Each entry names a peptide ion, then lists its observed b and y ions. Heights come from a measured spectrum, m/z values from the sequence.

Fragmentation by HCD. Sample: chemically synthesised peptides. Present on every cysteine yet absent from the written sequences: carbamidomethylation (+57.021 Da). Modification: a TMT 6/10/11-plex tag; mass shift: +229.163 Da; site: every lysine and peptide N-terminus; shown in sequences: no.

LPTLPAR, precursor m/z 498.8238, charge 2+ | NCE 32
175.1190 = 34 (y1)
327.7003 = 2 (y6++)
343.2088 = 7 (y3)
343.2543 = 69 (b1)
440.3070 = 1 (b2)
456.2929 = 2 (y4)
541.3547 = 11 (b3)
557.3406 = 2 (y5)
654.3933 = 100 (y6)
751.4915 = 2 (b5)
822.5287 = 14 (b6)

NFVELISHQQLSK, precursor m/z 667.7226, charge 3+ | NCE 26
376.2757 = 33 (y1)
463.3078 = 33 (y2)
485.2876 = 33 (y6++)
576.3918 = 33 (y3)
649.3588 = 100 (b9++)
704.4504 = 67 (y4)
713.3880 = 67 (b10++)
769.9301 = 33 (b11++)
832.5090 = 67 (y5)

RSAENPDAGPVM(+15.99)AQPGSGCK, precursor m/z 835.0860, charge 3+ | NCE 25
417.7207 = 3 (y6++)
500.2565 = 4 (b7++)
735.8641 = 1 (b12++)
771.3826 = 1 (b13++)
834.4341 = 7 (y6)
835.4119 = 100 (b14++)

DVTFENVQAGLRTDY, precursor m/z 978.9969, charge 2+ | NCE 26
345.1971 = 28 (b1)
444.2656 = 19 (b2)
545.3132 = 12 (b3)
554.2569 = 4 (y4)
667.3409 = 1 (y5)
692.3817 = 7 (b4)
724.3624 = 5 (y6)
780.4226 = 11 (b12++)
795.3995 = 6 (y7)
821.4243 = 11 (b5)
830.9464 = 5 (b13++)
888.4599 = 100 (b14++)
923.4581 = 6 (y8)
935.4672 = 7 (b6)
1022.5266 = 3 (y9)
1034.5356 = 7 (b7)
1136.5695 = 6 (y10)
1162.5941 = 4 (b8)
1233.6312 = 2 (b9)
1265.6121 = 2 (y11)
1412.6804 = 2 (y12)
1513.7281 = 2 (y13)

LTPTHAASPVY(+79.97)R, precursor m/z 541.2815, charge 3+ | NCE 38
175.1190 = 55 (y1)
307.6385 = 7 (y4++)
343.2543 = 10 (b1)
390.2343 = 61 (b5++)
418.1486 = 4 (y2)
425.7528 = 34 (b6++)
444.3019 = 35 (b2)
461.2714 = 12 (b7++)
490.7211 = 9 (y8++)
504.7874 = 5 (b8++)
614.2698 = 46 (y4)
642.4024 = 100 (b4)
701.3018 = 40 (y5)
772.3389 = 57 (y6)
843.3760 = 49 (y7)